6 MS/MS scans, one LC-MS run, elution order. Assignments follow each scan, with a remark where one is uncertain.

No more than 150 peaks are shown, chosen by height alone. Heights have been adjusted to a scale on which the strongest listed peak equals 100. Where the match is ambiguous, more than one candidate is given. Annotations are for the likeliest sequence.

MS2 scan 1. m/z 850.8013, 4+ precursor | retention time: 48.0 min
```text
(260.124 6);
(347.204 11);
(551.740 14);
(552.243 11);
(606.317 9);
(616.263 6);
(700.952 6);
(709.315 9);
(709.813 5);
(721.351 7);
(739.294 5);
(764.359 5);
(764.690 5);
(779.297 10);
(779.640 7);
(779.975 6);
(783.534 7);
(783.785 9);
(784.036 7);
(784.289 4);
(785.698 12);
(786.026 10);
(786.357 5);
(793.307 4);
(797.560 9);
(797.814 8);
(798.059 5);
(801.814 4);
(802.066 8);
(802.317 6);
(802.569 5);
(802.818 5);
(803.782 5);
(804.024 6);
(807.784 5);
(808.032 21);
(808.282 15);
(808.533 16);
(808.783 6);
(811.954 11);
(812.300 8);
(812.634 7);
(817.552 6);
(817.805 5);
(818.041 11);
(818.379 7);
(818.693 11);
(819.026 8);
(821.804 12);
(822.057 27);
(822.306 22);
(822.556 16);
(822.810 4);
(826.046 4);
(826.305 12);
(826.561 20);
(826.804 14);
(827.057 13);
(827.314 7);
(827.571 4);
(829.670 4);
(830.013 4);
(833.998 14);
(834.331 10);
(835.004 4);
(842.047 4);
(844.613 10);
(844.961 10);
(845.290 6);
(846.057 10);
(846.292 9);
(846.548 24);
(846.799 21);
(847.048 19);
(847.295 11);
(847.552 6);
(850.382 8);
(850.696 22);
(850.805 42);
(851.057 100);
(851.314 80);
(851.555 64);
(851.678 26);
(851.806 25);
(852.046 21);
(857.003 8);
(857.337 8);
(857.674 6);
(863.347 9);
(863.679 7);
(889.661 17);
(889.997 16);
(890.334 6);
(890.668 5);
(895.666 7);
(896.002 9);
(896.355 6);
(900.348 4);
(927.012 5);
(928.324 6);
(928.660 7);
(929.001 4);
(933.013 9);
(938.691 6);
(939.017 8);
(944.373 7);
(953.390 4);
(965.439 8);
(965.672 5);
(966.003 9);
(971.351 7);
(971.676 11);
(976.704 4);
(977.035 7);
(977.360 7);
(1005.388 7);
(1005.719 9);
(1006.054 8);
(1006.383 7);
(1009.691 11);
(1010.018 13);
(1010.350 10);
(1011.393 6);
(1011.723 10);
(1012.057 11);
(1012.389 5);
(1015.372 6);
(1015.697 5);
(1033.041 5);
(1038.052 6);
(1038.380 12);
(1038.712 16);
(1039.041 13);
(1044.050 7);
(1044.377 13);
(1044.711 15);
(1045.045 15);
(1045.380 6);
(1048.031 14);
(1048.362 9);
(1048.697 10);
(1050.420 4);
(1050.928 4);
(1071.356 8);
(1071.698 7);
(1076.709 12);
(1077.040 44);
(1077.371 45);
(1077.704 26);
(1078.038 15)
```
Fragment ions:
m/z 260.124: b3
m/z 347.204: y3
m/z 551.740: y10++
m/z 552.243: y10++ isotope
m/z 616.263: y11++
m/z 709.315: y13++
m/z 709.813: y13++ isotope
m/z 721.351: y7
m/z 786.026: y27++++
m/z 807.784: y28++++
m/z 826.305: precursor-H3PO4++++
m/z 826.561: precursor-H3PO4++++ isotope
m/z 846.292: precursor-H2O++++
m/z 846.548: precursor-NH3++++
m/z 846.799: precursor-NH3++++ isotope
m/z 847.048: precursor-NH3++++ 2nd isotope
m/z 847.295: precursor-NH3++++ 3rd isotope
m/z 850.805: precursor++++
m/z 851.057: precursor++++ isotope
m/z 851.314: precursor++++ 2nd isotope
m/z 928.324: y24+++
m/z 928.660: y24+++ isotope
m/z 929.001: y24+++ 2nd isotope
m/z 944.373: y17-H2O++
m/z 953.390: y17++
m/z 971.351: y25+++
m/z 1009.691: y26+++
m/z 1010.018: y26+++ isotope
m/z 1010.350: y26+++ 2nd isotope
m/z 1050.420: y19++
m/z 1050.928: y19++ isotope
m/z 1076.709: y28+++
ID: TASNDES[Phospho]SS[Phospho]FDGHDEEDSVEHDESTADTAR (confidence 0.20) or TASNDES[Phospho]S[Phospho]SFDGHDEEDSVEHDESTADTAR (confidence 0.20) or TASNDESS[Phospho]S[Phospho]FDGHDEEDSVEHDESTADTAR (confidence 0.20) or TAS[Phospho]NDES[Phospho]SSFDGHDEEDSVEHDESTADTAR (confidence 0.05)
Observed mass: 3399.176 Da

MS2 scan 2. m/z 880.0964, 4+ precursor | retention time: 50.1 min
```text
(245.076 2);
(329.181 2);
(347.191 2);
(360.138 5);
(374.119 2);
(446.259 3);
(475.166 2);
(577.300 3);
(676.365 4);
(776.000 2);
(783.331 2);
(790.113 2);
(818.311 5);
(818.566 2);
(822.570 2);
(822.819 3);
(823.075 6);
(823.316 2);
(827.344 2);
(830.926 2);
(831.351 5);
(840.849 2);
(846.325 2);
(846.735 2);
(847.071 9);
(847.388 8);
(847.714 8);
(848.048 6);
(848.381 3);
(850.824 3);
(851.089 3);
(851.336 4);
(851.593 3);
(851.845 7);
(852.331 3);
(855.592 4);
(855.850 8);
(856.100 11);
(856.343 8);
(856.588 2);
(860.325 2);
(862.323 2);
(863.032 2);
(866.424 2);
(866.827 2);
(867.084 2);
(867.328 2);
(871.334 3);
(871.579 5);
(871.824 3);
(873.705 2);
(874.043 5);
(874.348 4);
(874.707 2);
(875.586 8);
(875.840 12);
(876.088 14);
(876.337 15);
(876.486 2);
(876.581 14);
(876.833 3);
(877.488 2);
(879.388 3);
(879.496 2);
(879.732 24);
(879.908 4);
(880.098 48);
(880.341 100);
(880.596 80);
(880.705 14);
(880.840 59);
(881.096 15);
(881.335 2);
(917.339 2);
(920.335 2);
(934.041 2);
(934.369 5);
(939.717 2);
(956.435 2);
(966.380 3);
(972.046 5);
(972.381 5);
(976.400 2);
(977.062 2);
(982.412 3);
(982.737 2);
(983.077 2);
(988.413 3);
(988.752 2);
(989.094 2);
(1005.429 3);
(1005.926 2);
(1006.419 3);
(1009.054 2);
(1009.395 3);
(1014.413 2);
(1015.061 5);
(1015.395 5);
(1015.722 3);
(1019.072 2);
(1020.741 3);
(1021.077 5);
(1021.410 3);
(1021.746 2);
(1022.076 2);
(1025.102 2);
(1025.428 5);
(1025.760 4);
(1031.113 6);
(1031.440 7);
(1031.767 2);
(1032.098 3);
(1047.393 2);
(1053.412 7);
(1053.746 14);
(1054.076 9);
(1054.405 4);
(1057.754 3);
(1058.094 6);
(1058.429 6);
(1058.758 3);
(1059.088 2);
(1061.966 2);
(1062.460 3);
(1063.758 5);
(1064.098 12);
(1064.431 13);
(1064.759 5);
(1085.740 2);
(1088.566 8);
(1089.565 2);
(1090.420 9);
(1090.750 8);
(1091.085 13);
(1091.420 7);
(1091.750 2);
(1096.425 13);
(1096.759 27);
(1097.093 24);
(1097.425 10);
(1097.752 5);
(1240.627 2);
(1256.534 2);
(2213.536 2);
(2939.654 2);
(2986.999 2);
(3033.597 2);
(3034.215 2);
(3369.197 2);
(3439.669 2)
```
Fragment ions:
m/z 329.181: y3-H2O
m/z 347.191: y3
m/z 360.138: b3
m/z 374.119: int EED
m/z 446.259: y4
m/z 475.166: b4
m/z 577.300: y5
m/z 676.365: y6
m/z 776.000: y19+++
m/z 822.570: y27++++
m/z 822.819: y27++++ isotope
m/z 823.075: y27++++ 2nd isotope
m/z 831.351: y14-H2O++
m/z 855.592: precursor-H3PO4++++
m/z 855.850: precursor-H3PO4++++ isotope
m/z 856.100: precursor-H3PO4++++ 2nd isotope
m/z 856.343: precursor-H3PO4++++ 3rd isotope
m/z 862.323: b14++
m/z 875.586: precursor-H2O++++
m/z 875.840: precursor-NH3++++
m/z 876.088: precursor-NH3++++ isotope
m/z 876.337: precursor-NH3++++ 2nd isotope
m/z 876.486: y8
m/z 876.581: precursor-NH3++++ 3rd isotope
m/z 877.488: y8 isotope
m/z 880.098: precursor++++
m/z 880.341: precursor++++ isotope
m/z 880.596: precursor++++ 2nd isotope
m/z 880.840: precursor++++ 3rd isotope
m/z 934.041: y23+++
m/z 934.369: y23+++ isotope
m/z 972.046: y24+++
m/z 972.381: y24+++ isotope
m/z 1015.061: y25+++
m/z 1015.395: y25+++ isotope
m/z 1015.722: y25+++ 2nd isotope
m/z 1053.412: y26+++
m/z 1053.746: y26+++ isotope
m/z 1054.076: y26+++ 2nd isotope
m/z 1054.405: y26+++ 3rd isotope
m/z 1088.566: y10
m/z 1089.565: y10 isotope
m/z 1096.425: y27+++
m/z 1096.759: y27+++ isotope
m/z 1097.093: y27+++ 2nd isotope
m/z 1097.425: y27+++ 3rd isotope
ID: TEEDENDDEDHEHKDDKT[Phospho]S[Phospho]PDSIVMVEAK (confidence 0.90)
Elemental formula: C135H211N37O67P2S
Precursor error: +3.6 ppm
Intensity explained: 59%
Cleavages seen: 13 of 28
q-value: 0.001
Observed mass: 3516.356 Da

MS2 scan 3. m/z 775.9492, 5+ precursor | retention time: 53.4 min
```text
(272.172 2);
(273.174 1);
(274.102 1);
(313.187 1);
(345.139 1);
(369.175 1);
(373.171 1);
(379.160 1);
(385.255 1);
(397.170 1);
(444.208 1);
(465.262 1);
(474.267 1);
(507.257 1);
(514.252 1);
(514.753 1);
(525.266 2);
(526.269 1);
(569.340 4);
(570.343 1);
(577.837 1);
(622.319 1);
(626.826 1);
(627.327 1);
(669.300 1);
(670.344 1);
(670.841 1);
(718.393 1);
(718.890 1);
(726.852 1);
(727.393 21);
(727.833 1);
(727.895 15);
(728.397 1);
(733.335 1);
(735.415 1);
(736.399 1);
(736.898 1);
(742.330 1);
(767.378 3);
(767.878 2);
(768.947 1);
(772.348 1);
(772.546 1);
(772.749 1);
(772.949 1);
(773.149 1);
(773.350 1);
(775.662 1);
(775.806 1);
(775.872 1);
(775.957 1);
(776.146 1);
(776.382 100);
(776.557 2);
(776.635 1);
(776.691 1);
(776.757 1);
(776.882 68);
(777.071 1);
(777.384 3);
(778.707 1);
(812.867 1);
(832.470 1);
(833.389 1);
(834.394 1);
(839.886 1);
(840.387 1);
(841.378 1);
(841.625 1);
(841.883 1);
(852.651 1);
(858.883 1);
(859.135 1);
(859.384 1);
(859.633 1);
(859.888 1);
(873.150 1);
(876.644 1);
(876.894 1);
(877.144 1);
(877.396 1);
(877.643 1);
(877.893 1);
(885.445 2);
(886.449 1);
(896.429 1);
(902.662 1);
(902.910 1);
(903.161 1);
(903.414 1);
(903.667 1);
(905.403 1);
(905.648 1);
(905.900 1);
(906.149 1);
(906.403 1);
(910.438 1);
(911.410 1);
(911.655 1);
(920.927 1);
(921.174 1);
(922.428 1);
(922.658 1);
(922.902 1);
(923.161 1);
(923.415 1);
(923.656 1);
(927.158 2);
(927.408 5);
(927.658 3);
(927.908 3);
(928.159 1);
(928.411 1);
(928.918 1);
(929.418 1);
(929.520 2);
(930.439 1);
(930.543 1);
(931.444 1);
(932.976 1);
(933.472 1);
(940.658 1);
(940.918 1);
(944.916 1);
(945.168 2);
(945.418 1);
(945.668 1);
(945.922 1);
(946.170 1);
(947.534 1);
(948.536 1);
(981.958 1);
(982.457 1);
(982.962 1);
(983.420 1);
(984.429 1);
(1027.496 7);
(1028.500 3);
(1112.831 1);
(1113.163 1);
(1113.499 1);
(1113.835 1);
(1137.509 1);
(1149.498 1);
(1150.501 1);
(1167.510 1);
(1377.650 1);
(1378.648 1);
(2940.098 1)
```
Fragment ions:
m/z 272.172: y2
m/z 273.174: y2 isotope
m/z 373.171: b4
m/z 444.208: b5
m/z 772.348: precursor-H2O^5
m/z 772.546: precursor-NH3^5
m/z 772.749: precursor-NH3^5 isotope
m/z 772.949: precursor-NH3^5 2nd isotope
m/z 773.149: precursor-NH3^5 3rd isotope
m/z 775.957: precursor^5
m/z 841.378: y15++
m/z 841.883: y15++ isotope
m/z 876.894: y16++
m/z 877.396: y16++ isotope
m/z 877.893: y16++ 2nd isotope
m/z 932.976: y18-H3PO4++
m/z 933.472: y18-H3PO4++ isotope
m/z 981.958: y18++
m/z 982.457: y18++ isotope
m/z 982.962: y18++ 2nd isotope
m/z 1377.650: b28++
ID: VASDAADESEHSSEQGQGKPLANSLSSAHLQSM[Oxidation]GT[Phospho]PR (confidence 0.25) or VASDAADESEHSSEQGQGKPLANSLSSAHLQS[Phospho]M[Oxidation]GTPR (confidence 0.15) or VASDAADESEHSSEQGQGKPLANSLSS[Phospho]AHLQSM[Oxidation]GTPR (confidence 0.05)
Observed mass: 3874.710 Da

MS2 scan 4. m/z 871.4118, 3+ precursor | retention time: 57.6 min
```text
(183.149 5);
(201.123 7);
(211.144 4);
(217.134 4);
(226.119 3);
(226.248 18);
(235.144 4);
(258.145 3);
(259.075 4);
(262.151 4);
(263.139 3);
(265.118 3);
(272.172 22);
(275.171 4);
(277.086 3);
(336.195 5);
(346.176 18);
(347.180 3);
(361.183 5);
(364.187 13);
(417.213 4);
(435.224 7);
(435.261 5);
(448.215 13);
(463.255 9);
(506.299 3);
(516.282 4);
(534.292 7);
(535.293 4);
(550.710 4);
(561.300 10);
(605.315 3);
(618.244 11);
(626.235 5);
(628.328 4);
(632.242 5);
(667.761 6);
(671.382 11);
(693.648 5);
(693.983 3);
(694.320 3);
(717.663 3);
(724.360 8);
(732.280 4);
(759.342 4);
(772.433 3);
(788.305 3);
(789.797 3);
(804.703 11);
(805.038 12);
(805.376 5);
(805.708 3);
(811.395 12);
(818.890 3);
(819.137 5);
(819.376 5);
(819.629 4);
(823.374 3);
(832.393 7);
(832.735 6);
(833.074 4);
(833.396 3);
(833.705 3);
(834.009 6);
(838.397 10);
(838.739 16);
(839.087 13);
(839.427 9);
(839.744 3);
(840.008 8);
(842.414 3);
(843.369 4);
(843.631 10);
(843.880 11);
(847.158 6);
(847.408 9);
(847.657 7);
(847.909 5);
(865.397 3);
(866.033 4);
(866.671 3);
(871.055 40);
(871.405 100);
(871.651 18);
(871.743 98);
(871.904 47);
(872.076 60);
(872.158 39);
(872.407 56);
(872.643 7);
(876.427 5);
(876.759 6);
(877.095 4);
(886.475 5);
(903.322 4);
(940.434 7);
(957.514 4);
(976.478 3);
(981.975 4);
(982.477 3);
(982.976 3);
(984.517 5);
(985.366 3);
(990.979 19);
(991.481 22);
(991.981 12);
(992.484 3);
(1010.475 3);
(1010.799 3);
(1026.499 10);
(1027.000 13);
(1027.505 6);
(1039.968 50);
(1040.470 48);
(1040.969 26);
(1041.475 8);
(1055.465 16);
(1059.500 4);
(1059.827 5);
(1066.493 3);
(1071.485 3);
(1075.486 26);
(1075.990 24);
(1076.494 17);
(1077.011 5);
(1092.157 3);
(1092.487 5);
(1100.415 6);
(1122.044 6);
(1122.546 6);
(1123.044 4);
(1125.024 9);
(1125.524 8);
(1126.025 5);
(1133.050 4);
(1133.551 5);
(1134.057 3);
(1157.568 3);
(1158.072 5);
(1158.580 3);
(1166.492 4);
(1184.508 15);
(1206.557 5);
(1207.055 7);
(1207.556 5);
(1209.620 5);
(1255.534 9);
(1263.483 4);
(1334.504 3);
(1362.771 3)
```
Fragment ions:
m/z 201.123: b2
m/z 272.172: y2
m/z 336.195: a3
m/z 346.176: b3-H2O
m/z 347.180: b3-H2O isotope
m/z 364.187: b3
m/z 435.224: int TYVA
m/z 435.261: a4
m/z 463.255: b4
m/z 506.299: a5
m/z 516.282: b5-H2O
m/z 534.292: b5
m/z 535.293: b5 isotope
m/z 626.235: y11++
m/z 804.703: y22+++
m/z 805.038: y22+++ isotope
m/z 805.376: y22+++ 2nd isotope
m/z 805.708: y22+++ 3rd isotope
m/z 871.405: precursor+++
m/z 871.743: precursor+++ isotope
m/z 872.076: precursor+++ 2nd isotope
m/z 872.407: precursor+++ 3rd isotope
m/z 985.366: y9
m/z 990.979: y19-H3PO4++
m/z 991.481: y19-H3PO4++ isotope
m/z 991.981: y19-H3PO4++ 2nd isotope
m/z 992.484: y19-H3PO4++ 3rd isotope
m/z 1026.499: y20-H3PO4++
m/z 1027.000: y20-H3PO4++ isotope
m/z 1027.505: y20-H3PO4++ 2nd isotope
m/z 1039.968: y19++
m/z 1040.470: y19++ isotope
m/z 1040.969: y19++ 2nd isotope
m/z 1041.475: y19++ 3rd isotope
m/z 1075.486: y20++
m/z 1075.990: y20++ isotope
m/z 1076.494: y20++ 2nd isotope
m/z 1122.044: b22-H3PO4++
m/z 1122.546: b22-H3PO4++ isotope
m/z 1123.044: b22-H3PO4++ 2nd isotope
m/z 1125.024: y21++
m/z 1125.524: y21++ isotope
m/z 1126.025: y21++ 2nd isotope
m/z 1157.568: y22-H3PO4++
m/z 1158.072: y22-H3PO4++ isotope
m/z 1158.580: y22-H3PO4++ 2nd isotope
m/z 1206.557: y22++
m/z 1207.055: y22++ isotope
m/z 1207.556: y22++ 2nd isotope
ID: VTYVAPPRPPSPVHEGSEEGSS[Phospho]PR (confidence 0.85) or VTYVAPPRPPSPVHEGSEEGS[Phospho]SPR (confidence 0.05)
Elemental formula: C110H171N32O40P
Precursor error: +2.6 ppm
Intensity explained: 55%
Cleavages seen: 7 of 23
Observed mass: 2611.214 Da

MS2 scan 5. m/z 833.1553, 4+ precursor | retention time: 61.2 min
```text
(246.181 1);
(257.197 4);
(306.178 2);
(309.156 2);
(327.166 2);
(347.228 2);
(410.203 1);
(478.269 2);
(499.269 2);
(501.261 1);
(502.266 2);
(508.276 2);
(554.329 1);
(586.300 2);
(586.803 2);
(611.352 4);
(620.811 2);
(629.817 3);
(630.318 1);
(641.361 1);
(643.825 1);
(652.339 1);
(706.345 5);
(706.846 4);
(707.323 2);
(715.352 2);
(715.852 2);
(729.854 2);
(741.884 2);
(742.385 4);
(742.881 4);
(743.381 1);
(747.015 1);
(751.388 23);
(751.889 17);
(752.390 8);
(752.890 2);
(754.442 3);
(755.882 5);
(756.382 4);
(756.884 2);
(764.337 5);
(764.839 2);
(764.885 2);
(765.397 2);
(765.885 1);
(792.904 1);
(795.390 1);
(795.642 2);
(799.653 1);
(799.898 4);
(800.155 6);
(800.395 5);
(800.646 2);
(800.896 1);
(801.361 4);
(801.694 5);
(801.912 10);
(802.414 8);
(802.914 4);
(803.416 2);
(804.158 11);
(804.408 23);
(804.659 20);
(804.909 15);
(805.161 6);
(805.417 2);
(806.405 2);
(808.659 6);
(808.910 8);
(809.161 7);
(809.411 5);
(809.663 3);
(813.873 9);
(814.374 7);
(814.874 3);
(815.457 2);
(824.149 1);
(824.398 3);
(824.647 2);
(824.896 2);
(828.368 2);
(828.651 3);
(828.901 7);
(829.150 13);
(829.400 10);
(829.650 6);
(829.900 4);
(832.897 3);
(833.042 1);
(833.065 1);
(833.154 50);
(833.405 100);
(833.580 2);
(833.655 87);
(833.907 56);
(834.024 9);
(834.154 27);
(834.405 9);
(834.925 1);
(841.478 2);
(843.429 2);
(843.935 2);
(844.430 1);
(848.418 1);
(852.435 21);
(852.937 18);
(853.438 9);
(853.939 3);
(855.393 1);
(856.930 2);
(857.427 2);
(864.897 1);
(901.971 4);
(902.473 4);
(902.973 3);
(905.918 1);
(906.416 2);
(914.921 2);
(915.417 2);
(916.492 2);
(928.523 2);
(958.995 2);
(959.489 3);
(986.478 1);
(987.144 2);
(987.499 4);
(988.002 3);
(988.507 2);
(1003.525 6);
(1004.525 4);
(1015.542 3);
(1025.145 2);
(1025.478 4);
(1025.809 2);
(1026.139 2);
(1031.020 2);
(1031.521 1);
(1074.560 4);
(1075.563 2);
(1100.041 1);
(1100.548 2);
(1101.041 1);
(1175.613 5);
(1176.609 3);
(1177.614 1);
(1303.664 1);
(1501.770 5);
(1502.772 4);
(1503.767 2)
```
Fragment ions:
m/z 246.181: y2
m/z 257.197: b2
m/z 309.156: int PTQ-H2O
m/z 327.166: int PTQ
m/z 347.228: y3
m/z 478.269: y4
m/z 499.269: b10-H2O++
m/z 501.261: y14+++
m/z 502.266: y9++
m/z 508.276: b10++
m/z 554.329: b5
m/z 586.300: b12-H3PO4++
m/z 586.803: b12-H3PO4++ isotope
m/z 629.817: b13-H3PO4++
m/z 630.318: b13-H3PO4++ isotope
m/z 641.361: b6
m/z 643.825: y12-NH3++
m/z 652.339: y12++
m/z 707.323: b14++
m/z 715.352: b15-H3PO4++
m/z 715.852: b15-H3PO4++ isotope
m/z 742.385: y14-H2O++
m/z 742.881: y14-NH3++
m/z 743.381: y14-NH3++ isotope
m/z 751.388: y14++
m/z 751.889: y14++ isotope
m/z 752.390: y14++ 2nd isotope
m/z 752.890: y14++ 3rd isotope
m/z 754.442: b7
m/z 764.337: b15++
m/z 764.839: b15++ isotope
m/z 764.885: b16-H3PO4++
m/z 792.904: y15-H2O++
m/z 801.361: y23+++
m/z 801.694: y23+++ isotope
m/z 801.912: y15++
m/z 802.414: y15++ isotope
m/z 802.914: y15++ 2nd isotope
m/z 803.416: y15++ 3rd isotope
m/z 808.659: precursor-H3PO4++++
m/z 808.910: precursor-H3PO4++++ isotope
m/z 809.161: precursor-H3PO4++++ 2nd isotope
m/z 809.411: precursor-H3PO4++++ 3rd isotope
m/z 813.873: b16++
m/z 814.374: b16++ isotope
m/z 814.874: b16++ 2nd isotope
m/z 828.651: precursor-H2O++++
m/z 828.901: precursor-NH3++++
m/z 829.150: precursor-NH3++++ isotope
m/z 829.400: precursor-NH3++++ 2nd isotope
m/z 829.650: precursor-NH3++++ 3rd isotope
m/z 833.154: precursor++++
m/z 833.405: precursor++++ isotope
m/z 833.655: precursor++++ 2nd isotope
m/z 833.907: precursor++++ 3rd isotope
m/z 841.478: b8
m/z 843.429: y16-H2O++
m/z 843.935: y16-H2O++ isotope
m/z 844.430: y16-H2O++ 2nd isotope
m/z 852.435: y16++
m/z 852.937: y16++ isotope
m/z 853.438: y16++ 2nd isotope
m/z 853.939: y16++ 3rd isotope
m/z 855.393: b17-H2O++
m/z 901.971: y17++
m/z 902.473: y17++ isotope
m/z 902.973: y17++ 2nd isotope
m/z 905.918: b18-H2O++
m/z 906.416: b18-NH3++
m/z 914.921: b18++
m/z 915.417: b18++ isotope
m/z 916.492: y8
m/z 958.995: y18++
m/z 959.489: y18++ isotope
m/z 987.499: y19++
m/z 988.002: y19++ isotope
m/z 988.507: y19++ 2nd isotope
m/z 1003.525: y9
m/z 1004.525: y9 isotope
m/z 1015.542: b10
m/z 1025.145: y30+++
m/z 1025.478: y30+++ isotope
m/z 1025.809: y30+++ 2nd isotope
m/z 1026.139: y30+++ 3rd isotope
m/z 1031.020: y20++
m/z 1031.521: y20++ isotope
m/z 1074.560: y10
m/z 1075.563: y10 isotope
m/z 1175.613: y11
m/z 1176.609: y11 isotope
m/z 1177.614: y11 2nd isotope
m/z 1303.664: y12
m/z 1501.770: y14
m/z 1502.772: y14 isotope
m/z 1503.767: y14 2nd isotope
ID: KKPEASLSSSS[Phospho]SSGNVTTPTQTASTSHLMTVK (confidence 0.55) or KKPEASLSSSSS[Phospho]SGNVTTPTQTASTSHLMTVK (confidence 0.25) or KKPEASLSSS[Phospho]SSSGNVTTPTQTASTSHLMTVK (confidence 0.10) or KKPEASLSS[Phospho]SSSSGNVTTPTQTASTSHLMTVK (confidence 0.05)
Observed mass: 3328.592 Da

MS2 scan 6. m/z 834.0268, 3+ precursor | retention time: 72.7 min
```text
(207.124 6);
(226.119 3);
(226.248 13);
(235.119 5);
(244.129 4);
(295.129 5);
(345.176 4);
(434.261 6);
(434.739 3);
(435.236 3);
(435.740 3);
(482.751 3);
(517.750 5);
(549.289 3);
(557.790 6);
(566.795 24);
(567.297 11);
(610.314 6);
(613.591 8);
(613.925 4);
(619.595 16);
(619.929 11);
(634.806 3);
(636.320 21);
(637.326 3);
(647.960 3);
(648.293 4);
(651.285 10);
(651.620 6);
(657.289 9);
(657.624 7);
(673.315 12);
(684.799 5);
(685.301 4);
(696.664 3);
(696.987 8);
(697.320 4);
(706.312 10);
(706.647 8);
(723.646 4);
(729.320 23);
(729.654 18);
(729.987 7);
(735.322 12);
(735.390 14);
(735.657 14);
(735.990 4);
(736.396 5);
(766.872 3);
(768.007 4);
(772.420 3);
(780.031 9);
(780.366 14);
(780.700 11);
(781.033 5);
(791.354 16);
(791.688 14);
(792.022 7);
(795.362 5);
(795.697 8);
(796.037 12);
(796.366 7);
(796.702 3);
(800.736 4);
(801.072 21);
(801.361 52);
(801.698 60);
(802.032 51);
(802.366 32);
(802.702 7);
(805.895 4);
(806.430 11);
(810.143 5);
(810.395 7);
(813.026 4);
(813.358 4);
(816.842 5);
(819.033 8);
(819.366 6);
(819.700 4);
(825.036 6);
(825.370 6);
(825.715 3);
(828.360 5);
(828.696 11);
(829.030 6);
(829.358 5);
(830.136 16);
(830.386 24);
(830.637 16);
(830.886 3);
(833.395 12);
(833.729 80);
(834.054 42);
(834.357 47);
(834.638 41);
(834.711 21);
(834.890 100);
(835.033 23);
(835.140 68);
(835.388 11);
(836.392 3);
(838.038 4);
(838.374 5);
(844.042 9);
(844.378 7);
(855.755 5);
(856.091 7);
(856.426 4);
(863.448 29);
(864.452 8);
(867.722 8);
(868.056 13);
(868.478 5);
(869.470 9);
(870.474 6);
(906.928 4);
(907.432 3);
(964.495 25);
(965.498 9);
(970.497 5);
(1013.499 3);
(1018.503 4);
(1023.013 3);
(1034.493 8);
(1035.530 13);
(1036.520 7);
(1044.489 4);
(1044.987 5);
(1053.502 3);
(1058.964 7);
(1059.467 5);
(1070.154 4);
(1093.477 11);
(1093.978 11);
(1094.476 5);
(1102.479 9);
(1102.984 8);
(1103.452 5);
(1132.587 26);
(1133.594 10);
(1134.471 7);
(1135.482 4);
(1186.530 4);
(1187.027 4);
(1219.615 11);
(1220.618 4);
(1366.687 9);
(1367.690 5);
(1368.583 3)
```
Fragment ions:
m/z 517.750: y10-H3PO4++
m/z 634.806: y12-H3PO4++
m/z 684.799: b12++
m/z 685.301: b12++ isotope
m/z 801.361: precursor-H3PO4+++
m/z 801.698: precursor-H3PO4+++ isotope
m/z 802.032: precursor-H3PO4+++ 2nd isotope
m/z 802.366: precursor-H3PO4+++ 3rd isotope
m/z 828.360: precursor-NH3+++
m/z 828.696: precursor-NH3+++ isotope
m/z 829.030: precursor-NH3+++ 2nd isotope
m/z 829.358: precursor-NH3+++ 3rd isotope
m/z 1034.493: y10-H3PO4
m/z 1134.471: b10
m/z 1135.482: b10 isotope
m/z 1368.583: b12
ID: [Gln->pyro-Glu]-QTTSMDKDMIPHPTS[Phospho]GSTLSM[Oxidation]R (confidence 0.35) or [Gln->pyro-Glu]-QTTSMDKDMIPHPTSGS[Phospho]TLSM[Oxidation]R (confidence 0.30) or [Gln->pyro-Glu]-QTTSMDKDMIPHPTSGST[Phospho]LSM[Oxidation]R (confidence 0.10) or [Gln->pyro-Glu]-QTTSMDKDMIPHPT[Phospho]SGSTLSM[Oxidation]R (confidence 0.05)
Observed mass: 2499.059 Da

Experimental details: The sample was sourced from Arabidopsis thaliana. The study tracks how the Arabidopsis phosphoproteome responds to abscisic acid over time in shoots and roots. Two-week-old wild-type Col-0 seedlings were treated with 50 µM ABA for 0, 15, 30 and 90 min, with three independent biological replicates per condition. Sample conditions: strain: Col-0; genotype: wild type; material: root; treatment: abscisic acid (ABA); dose: 50 µM; time: 0 min; extract: phosphopeptide enrichment (HAMMOC). Proteolysis: trypsin. Instrument and fragmentation method: Q Exactive, HCD.